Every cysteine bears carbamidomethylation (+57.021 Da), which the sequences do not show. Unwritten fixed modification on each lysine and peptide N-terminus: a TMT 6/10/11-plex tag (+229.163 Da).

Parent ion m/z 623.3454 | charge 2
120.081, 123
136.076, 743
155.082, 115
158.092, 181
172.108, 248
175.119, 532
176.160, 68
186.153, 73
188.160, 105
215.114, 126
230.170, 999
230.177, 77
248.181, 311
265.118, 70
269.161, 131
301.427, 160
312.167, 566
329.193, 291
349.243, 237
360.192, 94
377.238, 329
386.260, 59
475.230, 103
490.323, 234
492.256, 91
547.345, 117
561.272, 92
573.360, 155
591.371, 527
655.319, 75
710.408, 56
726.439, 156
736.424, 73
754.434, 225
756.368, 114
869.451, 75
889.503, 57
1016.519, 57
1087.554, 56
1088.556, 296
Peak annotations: y1+ +R (175.119) | y3+ +PG (329.193) | y4+ +Y (492.256) | y5+ +Y (655.319) | y6+ +T (756.368) | y7+ +L (869.451) | b1+ +F (377.238) | b2+ +L (490.323) | b3+ +T (591.371) | b4+ +Y (754.434) | y1-NH3+ (158.092) | y2-NH3+ (215.114) | y3-NH3+ (312.167) | y4-NH3+ (475.230) | b3-H2O+ (573.360) | b4-H2O+ (736.424) | a1+ (349.243) | a4+ (726.439) | int. PG (155.082) | int. TY (265.118) | F immonium (120.081) | Y immonium (136.076) | cleaved tag (230.170)
Likeliest peptide: FLTYYPGR
Certainty: secure, 99%
Close rivals: none
Chemical formula: C58[13C]4H89N12[15N]O14 | Bond coverage: 6 of 7 | Protein match: Cyclin-dependent kinase 11B (Cdk11b, P24788) | Position in protein: 692-699 | Measured neutral mass: 1244.676 Da | Order not fixed by the main ion series: P6-G7

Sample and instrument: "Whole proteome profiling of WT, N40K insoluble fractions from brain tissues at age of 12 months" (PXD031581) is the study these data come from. This sample is of Mus musculus origin. Experimental condition: run type: fraction series; material: hippocampus; time: 12 months of age; extract: RIPA-insoluble fraction (8 M urea, 2% SDS); tmt mix: wild type and N40K transgenic; fraction: 35. The proteins had been digested by trypsin. Peptides were fragmented with HCD and the spectra were recorded on Q Exactive HF.